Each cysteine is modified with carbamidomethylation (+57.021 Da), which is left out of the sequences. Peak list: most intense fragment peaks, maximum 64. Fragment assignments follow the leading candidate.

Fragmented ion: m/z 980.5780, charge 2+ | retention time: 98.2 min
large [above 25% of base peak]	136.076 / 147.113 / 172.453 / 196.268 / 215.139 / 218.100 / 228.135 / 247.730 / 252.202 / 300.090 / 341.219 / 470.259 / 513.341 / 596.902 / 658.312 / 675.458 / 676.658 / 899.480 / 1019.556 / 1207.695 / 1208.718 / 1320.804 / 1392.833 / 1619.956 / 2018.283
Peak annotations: 147.113 [y1] | 513.341 [y5] | 228.135 [b2] | 341.219 [b3] | 470.259 [b4] | 1019.556 [b9] | 215.139 [int. LT]
Peptide: NLIEVALHELLTTPVGIK (0.90)
Modified residues: none | Elemental formula: C90H154N22O26 | Calculated monoisotopic mass: 1959.1405 Da | Mass error: +0.5 ppm | Explained intensity: 36% | Order not shown by the fragments: N1-L2, V5-E9, L10-T13, P14-I17

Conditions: Digestion was done with trypsin. Precursors were fragmented using HCD.